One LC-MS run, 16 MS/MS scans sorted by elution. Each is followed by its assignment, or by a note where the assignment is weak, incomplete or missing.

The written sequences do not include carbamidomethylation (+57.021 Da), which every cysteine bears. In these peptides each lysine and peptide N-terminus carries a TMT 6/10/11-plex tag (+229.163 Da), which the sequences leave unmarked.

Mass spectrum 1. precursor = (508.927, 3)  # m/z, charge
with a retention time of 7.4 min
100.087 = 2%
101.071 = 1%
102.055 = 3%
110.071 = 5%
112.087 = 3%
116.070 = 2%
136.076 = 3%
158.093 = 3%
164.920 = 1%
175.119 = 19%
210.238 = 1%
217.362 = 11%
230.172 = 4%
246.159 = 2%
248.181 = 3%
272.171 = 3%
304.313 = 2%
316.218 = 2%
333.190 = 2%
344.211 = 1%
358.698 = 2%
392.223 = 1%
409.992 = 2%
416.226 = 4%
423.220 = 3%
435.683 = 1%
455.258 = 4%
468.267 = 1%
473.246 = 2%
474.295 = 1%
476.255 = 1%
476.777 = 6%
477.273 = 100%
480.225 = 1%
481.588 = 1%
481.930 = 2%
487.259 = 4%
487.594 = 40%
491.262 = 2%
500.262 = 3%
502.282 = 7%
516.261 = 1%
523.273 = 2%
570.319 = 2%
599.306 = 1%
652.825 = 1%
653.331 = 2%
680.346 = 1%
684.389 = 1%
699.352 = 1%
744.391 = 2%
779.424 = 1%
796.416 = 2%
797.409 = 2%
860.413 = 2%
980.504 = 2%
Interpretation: RSNEETVM[+15.9949]SAR (confidence 90%)
Monoisotopic mass: 1523.7565 Da
Order not fixed by the main ion series: R1-E4, T6-V7
Ion assignments:
102.06 → imm. E
112.09 → imm. R-NH3
158.09 → y1-NH3
175.12 → y1
230.17 → cleaved tag
246.16 → y2
333.19 → y3
358.70 → b4^2+
416.23 → y4-CH4SO
423.22 → b5^2+
480.23 → y4
487.59 → prec-CH4SO^3+
523.27 → b7^2+
570.32 → b3-NH3
680.35 → y6
699.35 → b4-NH3

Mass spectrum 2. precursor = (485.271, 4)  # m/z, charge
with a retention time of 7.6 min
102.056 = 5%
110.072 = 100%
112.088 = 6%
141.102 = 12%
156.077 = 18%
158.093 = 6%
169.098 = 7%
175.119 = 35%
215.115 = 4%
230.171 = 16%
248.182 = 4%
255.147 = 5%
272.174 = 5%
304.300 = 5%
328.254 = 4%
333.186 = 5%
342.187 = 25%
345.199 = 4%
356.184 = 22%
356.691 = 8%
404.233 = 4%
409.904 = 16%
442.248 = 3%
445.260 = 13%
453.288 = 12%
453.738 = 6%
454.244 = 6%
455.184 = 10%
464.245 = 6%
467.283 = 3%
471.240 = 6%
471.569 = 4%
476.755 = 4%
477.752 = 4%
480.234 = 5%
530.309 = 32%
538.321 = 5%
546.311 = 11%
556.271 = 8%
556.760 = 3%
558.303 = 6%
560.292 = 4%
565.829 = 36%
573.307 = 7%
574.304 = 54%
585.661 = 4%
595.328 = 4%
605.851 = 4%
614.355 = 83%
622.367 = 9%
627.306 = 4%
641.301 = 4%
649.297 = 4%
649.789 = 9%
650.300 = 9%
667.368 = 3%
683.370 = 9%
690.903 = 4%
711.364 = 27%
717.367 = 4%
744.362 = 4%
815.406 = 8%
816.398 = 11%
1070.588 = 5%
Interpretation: SQEHPASQTNKPR (confidence 99%)
Monoisotopic mass: 1937.0485 Da
Order not fixed by the main ion series: S1-Q2, S7-K11
Ion assignments:
102.06 → imm. E
110.07 → imm. H
112.09 → imm. R-NH3
141.10 → PA-CO internal
158.09 → y1-NH3
169.10 → PA internal
175.12 → y1
230.17 → cleaved tag
255.15 → y2-NH3
272.17 → y2
356.18 → b4^2+
409.90 → y9^3+
445.26 → b2
530.31 → y7^2+
546.31 → a3
565.83 → y8^2+
574.30 → b3
614.36 → y9^2+
683.37 → a4
711.36 → b4

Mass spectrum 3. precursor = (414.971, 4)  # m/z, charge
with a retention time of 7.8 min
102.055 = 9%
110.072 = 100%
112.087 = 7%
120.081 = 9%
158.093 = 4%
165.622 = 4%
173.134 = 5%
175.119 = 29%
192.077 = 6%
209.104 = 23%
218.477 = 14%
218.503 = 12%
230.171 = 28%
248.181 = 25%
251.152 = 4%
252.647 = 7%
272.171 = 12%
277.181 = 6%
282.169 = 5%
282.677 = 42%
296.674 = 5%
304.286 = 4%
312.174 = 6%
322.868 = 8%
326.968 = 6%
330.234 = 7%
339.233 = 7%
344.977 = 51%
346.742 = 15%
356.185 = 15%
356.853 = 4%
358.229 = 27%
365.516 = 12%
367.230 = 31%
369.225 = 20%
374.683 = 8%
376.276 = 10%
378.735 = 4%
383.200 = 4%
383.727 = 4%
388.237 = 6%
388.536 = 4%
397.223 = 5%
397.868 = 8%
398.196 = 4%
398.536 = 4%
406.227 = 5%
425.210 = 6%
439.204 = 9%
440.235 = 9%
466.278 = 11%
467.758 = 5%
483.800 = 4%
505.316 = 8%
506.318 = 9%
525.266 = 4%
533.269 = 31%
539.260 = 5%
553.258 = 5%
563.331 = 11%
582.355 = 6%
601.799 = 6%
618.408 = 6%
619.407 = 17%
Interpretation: QPHADRCPPPPR (confidence 99%)
Monoisotopic mass: 1655.8517 Da
Order not fixed by the main ion series: A4-D5
Ion assignments:
110.07 → imm. H
112.09 → imm. R-NH3
158.09 → y1-NH3
175.12 → y1
230.17 → cleaved tag
272.17 → y2
282.17 → y5^2+
296.67 → b3^2+
312.17 → b6^3+
330.23 → a1
358.23 → b1
365.52 → b7^3+
369.23 → y3
397.87 → b8^3+
440.24 → y7^2+
466.28 → y4
467.76 → b6^2+
533.27 → y9^2+
539.26 → b7-NH3^2+
563.33 → y5
601.80 → y10^2+

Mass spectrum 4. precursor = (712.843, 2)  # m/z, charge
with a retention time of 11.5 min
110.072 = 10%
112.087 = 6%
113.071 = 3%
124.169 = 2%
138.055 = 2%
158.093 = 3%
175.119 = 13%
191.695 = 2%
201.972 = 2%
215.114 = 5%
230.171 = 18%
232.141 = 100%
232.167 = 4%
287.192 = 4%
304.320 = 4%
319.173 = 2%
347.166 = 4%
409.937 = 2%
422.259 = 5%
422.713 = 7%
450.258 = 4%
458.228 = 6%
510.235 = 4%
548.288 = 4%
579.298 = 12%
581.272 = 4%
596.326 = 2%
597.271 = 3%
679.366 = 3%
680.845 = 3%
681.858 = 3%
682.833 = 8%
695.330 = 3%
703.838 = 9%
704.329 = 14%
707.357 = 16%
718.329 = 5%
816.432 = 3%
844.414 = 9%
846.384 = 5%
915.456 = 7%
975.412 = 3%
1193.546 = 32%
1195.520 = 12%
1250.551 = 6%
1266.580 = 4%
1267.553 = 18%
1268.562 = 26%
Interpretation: GYEQHAYDGR (confidence 99%)
Monoisotopic mass: 1423.6683 Da
Order not fixed by the main ion series: none
Ion assignments:
110.07 → imm. H
112.09 → imm. R-NH3
158.09 → y1-NH3
175.12 → y1
215.11 → y2-NH3
230.17 → cleaved tag
232.14 → y2
287.19 → b1
347.17 → y3
422.26 → a2
422.71 → b5^2+
450.26 → b2
458.23 → b6^2+
510.24 → y4
579.30 → b3
581.27 → y5
597.27 → b8^2+
679.37 → a4
703.84 → prec-H2O^2+
704.33 → prec-NH3^2+
707.36 → b4
718.33 → y6
844.41 → b5
846.38 → y7
915.46 → b6
975.41 → y8
1193.55 → b8
1250.55 → b9

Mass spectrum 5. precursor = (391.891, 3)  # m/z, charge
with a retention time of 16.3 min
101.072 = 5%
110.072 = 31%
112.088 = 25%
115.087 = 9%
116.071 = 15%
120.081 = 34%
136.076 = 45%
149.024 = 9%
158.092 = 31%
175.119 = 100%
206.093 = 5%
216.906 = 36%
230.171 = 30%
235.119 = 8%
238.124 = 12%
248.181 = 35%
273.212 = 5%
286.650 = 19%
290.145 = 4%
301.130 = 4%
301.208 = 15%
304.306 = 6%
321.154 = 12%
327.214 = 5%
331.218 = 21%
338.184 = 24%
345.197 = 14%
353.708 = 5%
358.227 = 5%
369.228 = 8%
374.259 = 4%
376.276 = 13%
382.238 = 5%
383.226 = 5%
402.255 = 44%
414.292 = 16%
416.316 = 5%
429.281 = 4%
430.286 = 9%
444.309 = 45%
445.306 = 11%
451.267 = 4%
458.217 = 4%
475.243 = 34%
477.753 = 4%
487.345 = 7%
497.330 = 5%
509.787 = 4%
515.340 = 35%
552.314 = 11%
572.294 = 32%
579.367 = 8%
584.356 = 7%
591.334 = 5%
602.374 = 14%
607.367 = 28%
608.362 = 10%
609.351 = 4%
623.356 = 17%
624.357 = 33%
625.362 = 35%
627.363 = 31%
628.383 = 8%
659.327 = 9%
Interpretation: ATLSPHYR (confidence 99%)
Monoisotopic mass: 1172.6505 Da
Order not fixed by the main ion series: none
Ion assignments:
110.07 → imm. H
112.09 → imm. R-NH3
136.08 → imm. Y
158.09 → y1-NH3
175.12 → y1
230.17 → cleaved tag
235.12 → PH internal
238.12 → y3^2+
273.21 → a1
286.65 → y4^2+
301.13 → HY internal
301.21 → b1
321.15 → y2-NH3
338.18 → y2
374.26 → a2
402.26 → b2
458.22 → y3-NH3
475.24 → y3
487.35 → a3
497.33 → b3-H2O
515.34 → b3
572.29 → y4
584.36 → b4-H2O
602.37 → b4
659.33 → y5

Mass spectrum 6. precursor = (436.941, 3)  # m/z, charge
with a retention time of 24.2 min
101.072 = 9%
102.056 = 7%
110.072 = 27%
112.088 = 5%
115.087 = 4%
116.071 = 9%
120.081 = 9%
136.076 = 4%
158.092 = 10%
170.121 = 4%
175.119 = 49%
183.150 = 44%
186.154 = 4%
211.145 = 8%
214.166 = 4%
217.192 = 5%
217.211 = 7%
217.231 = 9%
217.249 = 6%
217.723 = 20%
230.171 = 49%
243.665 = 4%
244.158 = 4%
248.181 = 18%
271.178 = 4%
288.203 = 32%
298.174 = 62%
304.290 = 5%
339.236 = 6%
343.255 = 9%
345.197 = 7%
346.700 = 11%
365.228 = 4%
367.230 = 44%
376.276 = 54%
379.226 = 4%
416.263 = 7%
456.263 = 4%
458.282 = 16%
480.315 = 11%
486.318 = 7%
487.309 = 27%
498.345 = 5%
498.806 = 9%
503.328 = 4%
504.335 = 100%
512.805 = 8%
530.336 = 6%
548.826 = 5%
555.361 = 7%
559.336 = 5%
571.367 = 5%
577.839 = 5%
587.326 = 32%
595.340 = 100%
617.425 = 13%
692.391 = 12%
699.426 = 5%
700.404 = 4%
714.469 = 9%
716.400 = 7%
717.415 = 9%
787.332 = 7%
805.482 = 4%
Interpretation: HIDPIQK (confidence 99%)
Monoisotopic mass: 1307.7967 Da
Order not fixed by the main ion series: none
Ion assignments:
101.07 → imm. Q
110.07 → imm. H
183.15 → PI-CO internal
211.15 → PI internal
230.17 → cleaved tag
244.16 → y2-NH3^2+
298.17 → b3^2+
339.24 → a1
346.70 → b4^2+
367.23 → b1
376.28 → y1
480.32 → b2
487.31 → y2-NH3
504.34 → y2
595.34 → b3
617.43 → y3
692.39 → b4
714.47 → y4
805.48 → b5

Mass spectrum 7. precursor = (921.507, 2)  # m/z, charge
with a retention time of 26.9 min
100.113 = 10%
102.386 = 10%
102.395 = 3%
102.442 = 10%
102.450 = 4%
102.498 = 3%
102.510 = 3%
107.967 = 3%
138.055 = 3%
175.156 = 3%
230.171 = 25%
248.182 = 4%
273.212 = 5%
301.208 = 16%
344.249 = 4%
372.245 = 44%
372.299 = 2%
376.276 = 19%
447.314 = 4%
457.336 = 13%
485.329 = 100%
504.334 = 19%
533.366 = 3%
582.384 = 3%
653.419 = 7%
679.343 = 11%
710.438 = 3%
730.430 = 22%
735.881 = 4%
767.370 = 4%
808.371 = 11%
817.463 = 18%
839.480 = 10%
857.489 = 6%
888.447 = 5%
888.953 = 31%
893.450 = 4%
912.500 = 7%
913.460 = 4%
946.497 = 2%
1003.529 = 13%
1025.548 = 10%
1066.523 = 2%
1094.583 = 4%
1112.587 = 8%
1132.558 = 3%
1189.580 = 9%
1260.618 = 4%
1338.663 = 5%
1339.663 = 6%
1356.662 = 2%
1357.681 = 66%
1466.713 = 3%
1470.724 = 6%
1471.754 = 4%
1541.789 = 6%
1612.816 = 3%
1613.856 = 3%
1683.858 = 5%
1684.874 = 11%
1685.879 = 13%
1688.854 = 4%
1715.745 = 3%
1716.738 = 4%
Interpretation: AALPAGEGESPEGAK (confidence 99%)
Monoisotopic mass: 1840.9936 Da
Order not fixed by the main ion series: P11-E12
Ion assignments:
230.17 → cleaved tag
273.21 → a1
301.21 → b1
344.25 → a2
372.25 → b2
376.28 → y1
447.31 → y2
457.34 → a3
485.33 → b3
504.33 → y3
582.38 → b4
653.42 → b5
679.34 → y12^2+
710.44 → b6
730.43 → y5
735.88 → y13^2+
817.46 → y6
839.48 → b7
912.50 → prec-H2O^2+
946.50 → y7
1003.53 → y8
1025.55 → b9
1094.58 → b10-H2O
1112.59 → b10
1132.56 → y9
1189.58 → y10
1260.62 → y11
1338.66 → b12
1339.66 → y12-H2O
1357.68 → y12
1466.71 → b14
1541.79 → y14

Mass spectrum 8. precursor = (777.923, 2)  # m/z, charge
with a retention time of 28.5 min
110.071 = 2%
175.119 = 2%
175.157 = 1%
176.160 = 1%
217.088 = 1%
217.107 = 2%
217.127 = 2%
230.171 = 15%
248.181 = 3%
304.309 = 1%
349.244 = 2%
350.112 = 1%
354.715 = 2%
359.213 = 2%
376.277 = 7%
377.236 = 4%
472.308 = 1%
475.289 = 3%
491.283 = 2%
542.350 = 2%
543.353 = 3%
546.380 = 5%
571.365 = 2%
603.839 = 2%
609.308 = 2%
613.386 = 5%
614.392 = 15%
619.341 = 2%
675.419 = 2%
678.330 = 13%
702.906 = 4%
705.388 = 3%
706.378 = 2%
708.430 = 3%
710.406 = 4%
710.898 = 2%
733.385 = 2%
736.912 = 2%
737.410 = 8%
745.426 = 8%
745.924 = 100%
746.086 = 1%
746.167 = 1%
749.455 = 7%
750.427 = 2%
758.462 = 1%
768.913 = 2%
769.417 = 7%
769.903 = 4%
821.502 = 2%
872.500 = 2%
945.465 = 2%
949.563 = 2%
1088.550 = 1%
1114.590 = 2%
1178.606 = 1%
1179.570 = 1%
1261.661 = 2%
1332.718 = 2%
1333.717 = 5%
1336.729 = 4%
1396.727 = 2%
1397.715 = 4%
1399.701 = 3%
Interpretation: FNQNM[+15.9949]EGLK (confidence 90%)
Monoisotopic mass: 1553.8278 Da
Order not fixed by the main ion series: G7-L8
Ion assignments:
230.17 → cleaved tag
349.24 → a1
376.28 → y1
377.24 → b1
491.28 → b2
546.38 → y3
619.34 → b3
675.42 → y4
705.39 → a4
733.39 → b4
745.92 → prec-CH4SO^2+
758.46 → y5-CH4SO
768.91 → prec-H2O^2+
769.42 → prec-NH3^2+
872.50 → y6-CH4SO
945.47 → b6-CH4SO
1178.61 → y8
1179.57 → b8

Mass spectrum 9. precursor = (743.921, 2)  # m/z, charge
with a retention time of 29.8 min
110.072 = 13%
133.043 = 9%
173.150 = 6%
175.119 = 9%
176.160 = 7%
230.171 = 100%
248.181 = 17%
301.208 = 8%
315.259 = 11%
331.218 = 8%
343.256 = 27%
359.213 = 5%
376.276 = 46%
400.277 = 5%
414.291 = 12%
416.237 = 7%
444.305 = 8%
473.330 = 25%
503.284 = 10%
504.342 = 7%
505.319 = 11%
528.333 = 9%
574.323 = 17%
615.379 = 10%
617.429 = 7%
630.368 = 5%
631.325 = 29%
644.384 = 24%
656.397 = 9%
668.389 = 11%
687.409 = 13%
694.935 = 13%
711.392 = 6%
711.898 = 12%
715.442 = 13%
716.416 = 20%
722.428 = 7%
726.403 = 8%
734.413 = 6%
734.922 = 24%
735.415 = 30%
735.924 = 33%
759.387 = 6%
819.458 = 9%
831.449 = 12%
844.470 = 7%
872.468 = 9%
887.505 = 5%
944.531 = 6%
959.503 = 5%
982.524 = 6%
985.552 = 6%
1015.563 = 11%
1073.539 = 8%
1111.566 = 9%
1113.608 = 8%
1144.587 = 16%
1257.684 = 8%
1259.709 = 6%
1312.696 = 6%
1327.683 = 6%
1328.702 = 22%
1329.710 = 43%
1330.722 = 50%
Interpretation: LANQYYEK (confidence 99%)
Monoisotopic mass: 1485.8233 Da
Order not fixed by the main ion series: none
Ion assignments:
230.17 → cleaved tag
315.26 → a1
343.26 → b1
376.28 → y1
414.29 → b2
505.32 → y2
528.33 → b3
656.40 → b4
668.39 → y3
734.92 → prec-H2O^2+
735.42 → prec-NH3^2+
819.46 → b5
831.45 → y4
959.50 → y5
982.52 → b6
1073.54 → y6
1111.57 → b7
1144.59 → y7

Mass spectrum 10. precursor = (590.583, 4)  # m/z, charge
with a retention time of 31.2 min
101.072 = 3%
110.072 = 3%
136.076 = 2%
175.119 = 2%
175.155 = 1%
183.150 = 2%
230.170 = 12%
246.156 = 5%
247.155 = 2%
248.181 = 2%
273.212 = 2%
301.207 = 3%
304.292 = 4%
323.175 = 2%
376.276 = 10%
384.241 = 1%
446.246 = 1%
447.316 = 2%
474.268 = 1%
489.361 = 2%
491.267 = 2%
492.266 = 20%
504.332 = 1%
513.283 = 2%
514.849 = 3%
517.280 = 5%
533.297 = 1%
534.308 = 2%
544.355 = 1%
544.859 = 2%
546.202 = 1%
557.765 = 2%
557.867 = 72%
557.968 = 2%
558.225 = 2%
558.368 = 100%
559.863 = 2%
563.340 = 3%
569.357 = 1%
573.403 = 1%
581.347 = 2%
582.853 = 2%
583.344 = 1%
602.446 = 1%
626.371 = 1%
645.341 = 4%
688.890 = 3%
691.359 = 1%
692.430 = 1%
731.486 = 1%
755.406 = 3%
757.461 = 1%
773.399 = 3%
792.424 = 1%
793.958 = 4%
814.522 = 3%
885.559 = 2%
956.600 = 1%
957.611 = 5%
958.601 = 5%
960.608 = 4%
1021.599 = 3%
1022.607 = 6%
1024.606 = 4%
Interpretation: SEAQQPIYTKPLSPDAR (confidence 90%)
Monoisotopic mass: 2358.2949 Da
Order not fixed by the main ion series: S1-E2, P6-I7, Y8-K10, P11-D15
Ion assignments:
101.07 → imm. Q
136.08 → imm. Y
175.12 → y1
230.17 → cleaved tag
246.16 → y2
446.25 → b2
517.28 → b3
645.34 → b4
688.89 → y10^2+
755.41 → y7
773.40 → b5
793.96 → y12^2+

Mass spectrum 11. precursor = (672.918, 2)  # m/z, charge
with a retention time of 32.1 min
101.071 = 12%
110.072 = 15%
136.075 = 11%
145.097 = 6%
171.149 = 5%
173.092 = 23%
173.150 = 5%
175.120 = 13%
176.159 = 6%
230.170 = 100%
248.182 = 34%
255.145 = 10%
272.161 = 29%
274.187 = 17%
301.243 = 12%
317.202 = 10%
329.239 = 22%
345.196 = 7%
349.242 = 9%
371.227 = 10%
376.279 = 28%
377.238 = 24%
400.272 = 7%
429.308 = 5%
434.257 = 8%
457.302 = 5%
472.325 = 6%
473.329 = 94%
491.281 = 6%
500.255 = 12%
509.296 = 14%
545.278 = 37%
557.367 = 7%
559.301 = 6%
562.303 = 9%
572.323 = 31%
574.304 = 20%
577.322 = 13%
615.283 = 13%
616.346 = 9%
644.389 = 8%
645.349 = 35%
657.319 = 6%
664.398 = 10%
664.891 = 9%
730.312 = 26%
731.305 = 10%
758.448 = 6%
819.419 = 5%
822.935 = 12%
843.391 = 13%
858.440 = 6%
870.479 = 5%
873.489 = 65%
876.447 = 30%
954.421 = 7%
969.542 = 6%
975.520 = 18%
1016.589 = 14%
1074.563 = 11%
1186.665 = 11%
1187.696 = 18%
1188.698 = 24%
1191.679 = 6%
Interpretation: VANELNVK (confidence 55%); else none of these (confidence 45%)
Ion assignments:
230.17 → cleaved tag
301.24 → a1
329.24 → b1
376.28 → y1
400.27 → b2
664.40 → prec-NH3^2+
870.48 → b6
969.54 → b7
1016.59 → y7

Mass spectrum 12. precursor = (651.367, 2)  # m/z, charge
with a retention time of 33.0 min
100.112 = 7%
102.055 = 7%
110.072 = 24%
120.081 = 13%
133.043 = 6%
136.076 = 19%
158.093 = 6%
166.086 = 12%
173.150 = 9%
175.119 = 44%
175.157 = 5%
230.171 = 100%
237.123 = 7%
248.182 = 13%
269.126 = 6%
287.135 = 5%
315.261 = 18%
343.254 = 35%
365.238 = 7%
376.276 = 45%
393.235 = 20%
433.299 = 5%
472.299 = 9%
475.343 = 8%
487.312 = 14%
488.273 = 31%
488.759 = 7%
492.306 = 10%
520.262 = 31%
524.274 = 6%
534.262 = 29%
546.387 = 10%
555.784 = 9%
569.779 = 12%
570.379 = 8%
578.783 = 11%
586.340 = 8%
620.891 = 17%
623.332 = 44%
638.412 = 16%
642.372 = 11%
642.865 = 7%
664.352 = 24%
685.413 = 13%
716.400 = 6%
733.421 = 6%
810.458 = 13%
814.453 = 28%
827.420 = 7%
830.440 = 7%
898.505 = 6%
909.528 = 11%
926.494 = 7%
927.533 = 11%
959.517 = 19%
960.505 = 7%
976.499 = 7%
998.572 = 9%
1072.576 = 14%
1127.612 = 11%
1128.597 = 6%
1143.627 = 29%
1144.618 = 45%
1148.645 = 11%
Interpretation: LENVELAER (confidence 99%)
Monoisotopic mass: 1300.7190 Da
Order not fixed by the main ion series: none
Ion assignments:
102.06 → imm. E
158.09 → y1-NH3
175.12 → y1
230.17 → cleaved tag
287.14 → y2-NH3
315.26 → a1
343.25 → b1
472.30 → b2
488.27 → y4
586.34 → b3
642.37 → prec-H2O^2+
642.87 → prec-NH3^2+
685.41 → b4
716.40 → y6
814.45 → b5
830.44 → y7
909.53 → b6-H2O
927.53 → b6
998.57 → b7
1127.61 → b8
Probably co-isolated: YVGDYVK/2 at m/z 651.38, with y1 376.28, y2 475.34, b2 492.31, y3 638.41, b4 664.35, y5 810.46, b5 827.42

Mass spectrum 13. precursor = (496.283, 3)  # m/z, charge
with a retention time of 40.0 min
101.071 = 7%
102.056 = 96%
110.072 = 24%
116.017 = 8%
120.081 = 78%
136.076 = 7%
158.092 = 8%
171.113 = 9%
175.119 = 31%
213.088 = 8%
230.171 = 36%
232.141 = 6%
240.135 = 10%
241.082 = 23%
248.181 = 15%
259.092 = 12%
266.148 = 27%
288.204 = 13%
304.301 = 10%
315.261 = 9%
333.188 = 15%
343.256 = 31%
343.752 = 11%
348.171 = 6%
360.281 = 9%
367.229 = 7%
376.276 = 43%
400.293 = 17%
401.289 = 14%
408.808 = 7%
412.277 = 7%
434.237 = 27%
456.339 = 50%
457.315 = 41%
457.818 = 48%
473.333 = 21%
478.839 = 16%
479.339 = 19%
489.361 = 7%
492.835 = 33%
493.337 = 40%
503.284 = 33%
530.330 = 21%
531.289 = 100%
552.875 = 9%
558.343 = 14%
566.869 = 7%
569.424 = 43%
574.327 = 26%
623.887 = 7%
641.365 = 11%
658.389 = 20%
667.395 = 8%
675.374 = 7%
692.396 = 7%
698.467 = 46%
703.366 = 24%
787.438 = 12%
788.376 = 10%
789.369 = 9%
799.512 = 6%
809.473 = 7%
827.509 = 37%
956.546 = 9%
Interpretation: LLLEEEPTTGR (confidence 99%)
Monoisotopic mass: 1485.8242 Da
Order not fixed by the main ion series: none
Ion assignments:
102.06 → imm. E
158.09 → y1-NH3
175.12 → y1
230.17 → cleaved tag
232.14 → y2
266.15 → y5^2+
315.26 → a1
333.19 → y3
343.26 → b1
434.24 → y4
456.34 → b2
531.29 → y5
569.42 → b3
698.47 → b4
789.37 → y7
799.51 → a5
827.51 → b5
956.55 → b6
Probably co-isolated: LCAEEQELLR/3 at m/z 497.27, with y2 288.20, y3 401.29, b2 503.28, y4 530.33, b3 574.33, y5 658.39, b4 703.37, y6 787.44

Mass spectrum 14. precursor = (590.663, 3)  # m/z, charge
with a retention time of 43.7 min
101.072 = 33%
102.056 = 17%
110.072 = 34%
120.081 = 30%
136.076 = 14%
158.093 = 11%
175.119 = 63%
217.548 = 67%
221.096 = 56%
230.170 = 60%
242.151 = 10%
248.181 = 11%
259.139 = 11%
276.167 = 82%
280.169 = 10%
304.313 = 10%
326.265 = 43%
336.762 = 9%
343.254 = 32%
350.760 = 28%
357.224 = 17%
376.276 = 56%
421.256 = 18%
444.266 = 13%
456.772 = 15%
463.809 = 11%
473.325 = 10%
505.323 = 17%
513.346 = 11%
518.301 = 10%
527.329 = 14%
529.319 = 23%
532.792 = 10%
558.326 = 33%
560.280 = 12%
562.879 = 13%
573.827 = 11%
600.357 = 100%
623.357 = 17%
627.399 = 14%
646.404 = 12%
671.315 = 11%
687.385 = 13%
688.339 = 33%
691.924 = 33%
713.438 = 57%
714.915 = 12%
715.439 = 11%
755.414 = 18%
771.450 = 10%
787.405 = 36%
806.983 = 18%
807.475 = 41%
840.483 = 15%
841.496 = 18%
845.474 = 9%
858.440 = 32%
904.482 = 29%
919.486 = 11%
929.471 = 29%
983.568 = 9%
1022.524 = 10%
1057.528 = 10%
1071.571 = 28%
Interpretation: VAEAIQAAVQEQQR (confidence 99%)
Monoisotopic mass: 1768.9635 Da
Order not fixed by the main ion series: V1-E3, E11-Q13
Ion assignments:
101.07 → imm. Q
102.06 → imm. E
158.09 → y1-NH3
175.12 → y1
230.17 → cleaved tag
242.15 → AAV internal
529.32 → b3
560.28 → y4
600.36 → b4
671.32 → y5-NH3
688.34 → y5
713.44 → b5
787.41 → y6
841.50 → b6
858.44 → y7
929.47 → y8
983.57 → b8
1057.53 → y9

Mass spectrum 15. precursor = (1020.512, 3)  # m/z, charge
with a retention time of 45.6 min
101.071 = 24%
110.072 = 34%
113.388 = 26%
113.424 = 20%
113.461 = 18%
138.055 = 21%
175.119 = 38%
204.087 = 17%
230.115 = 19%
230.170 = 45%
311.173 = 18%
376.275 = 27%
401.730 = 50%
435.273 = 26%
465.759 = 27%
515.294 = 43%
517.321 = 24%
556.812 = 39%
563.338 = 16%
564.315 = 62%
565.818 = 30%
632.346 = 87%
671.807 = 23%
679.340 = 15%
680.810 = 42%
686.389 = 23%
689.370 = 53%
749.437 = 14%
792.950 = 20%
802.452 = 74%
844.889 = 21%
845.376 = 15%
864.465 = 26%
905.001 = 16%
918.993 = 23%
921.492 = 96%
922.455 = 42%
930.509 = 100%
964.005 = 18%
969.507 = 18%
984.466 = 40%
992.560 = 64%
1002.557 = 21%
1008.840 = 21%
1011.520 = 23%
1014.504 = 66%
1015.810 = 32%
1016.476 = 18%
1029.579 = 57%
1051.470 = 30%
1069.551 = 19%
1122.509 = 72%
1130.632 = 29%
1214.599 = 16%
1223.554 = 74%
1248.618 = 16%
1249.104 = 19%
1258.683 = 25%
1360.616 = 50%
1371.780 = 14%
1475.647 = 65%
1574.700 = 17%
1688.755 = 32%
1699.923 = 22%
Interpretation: STVDGLQVTQLNVDHTAENEDELFR (confidence 99%)
Monoisotopic mass: 3058.5046 Da
Order not fixed by the main ion series: S1-V3, N19-E20, L23-F24
Ion assignments:
101.07 → imm. Q
110.07 → imm. H
175.12 → y1
230.12 → TQ internal
230.17 → cleaved tag
435.27 → y3
517.32 → b3
564.32 → y4
632.35 → b4
671.81 → y11-H2O^2+
679.34 → y5
680.81 → y11^2+
689.37 → b5
802.45 → b6
844.89 → y14^2+
918.99 → b15^2+
930.51 → b7
969.51 → b16^2+
1014.50 → prec-H2O^3+
1029.58 → b8
1051.47 → y8
1069.55 → b18^2+
1122.51 → y9
1130.63 → b9
1214.60 → y21^2+
1223.55 → y10
1248.62 → b21^2+
1258.68 → b10
1360.62 → y11
1371.78 → b11
1475.65 → y12
1574.70 → y13
1688.76 → y14
1699.92 → b14

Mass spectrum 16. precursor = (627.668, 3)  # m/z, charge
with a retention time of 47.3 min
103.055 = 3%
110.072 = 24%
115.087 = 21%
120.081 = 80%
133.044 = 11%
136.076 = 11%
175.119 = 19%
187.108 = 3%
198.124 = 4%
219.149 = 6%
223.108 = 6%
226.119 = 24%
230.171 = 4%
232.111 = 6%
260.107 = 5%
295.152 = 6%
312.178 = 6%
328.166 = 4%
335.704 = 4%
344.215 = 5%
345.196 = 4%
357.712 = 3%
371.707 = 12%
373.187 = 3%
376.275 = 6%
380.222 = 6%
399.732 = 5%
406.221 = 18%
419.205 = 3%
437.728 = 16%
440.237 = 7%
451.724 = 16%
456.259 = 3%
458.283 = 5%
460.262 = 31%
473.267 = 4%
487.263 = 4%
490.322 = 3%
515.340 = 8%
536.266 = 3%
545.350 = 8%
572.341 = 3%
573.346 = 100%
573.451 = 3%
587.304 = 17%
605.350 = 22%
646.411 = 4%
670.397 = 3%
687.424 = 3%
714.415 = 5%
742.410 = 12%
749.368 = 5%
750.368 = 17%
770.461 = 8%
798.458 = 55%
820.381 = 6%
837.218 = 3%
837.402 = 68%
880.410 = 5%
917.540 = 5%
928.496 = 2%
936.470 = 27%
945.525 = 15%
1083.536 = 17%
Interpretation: TELPQFVSYFQHR (confidence 99%)
Monoisotopic mass: 1879.9784 Da
Order not fixed by the main ion series: T1-E2
Ion assignments:
110.07 → imm. H
120.08 → imm. F
136.08 → imm. Y
175.12 → y1
187.11 → VS internal
198.12 → PQ-CO internal
226.12 → PQ internal
230.17 → cleaved tag
295.15 → y2-NH3
312.18 → y2
373.19 → PQF internal
419.21 → y6^2+
440.24 → y3
460.26 → b2
545.35 → a3
573.35 → b3
587.30 → y4
670.40 → b4
750.37 → y5
770.46 → a5
798.46 → b5
820.38 → y6-NH3
837.40 → y6
928.50 → b6-NH3
936.47 → y7
945.53 → b6
1083.54 → y8

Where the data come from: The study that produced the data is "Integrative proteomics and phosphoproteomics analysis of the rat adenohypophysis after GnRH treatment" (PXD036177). Sampled organism(s): Rattus norvegicus. Conditions of this sample: material: adenohypophysis; multiplexed conditions: negative control and GnRH (gonadorelin) treated. Proteolysis: trypsin. Mass spectrometer: Q Exactive HF. Fragmentation method: HCD.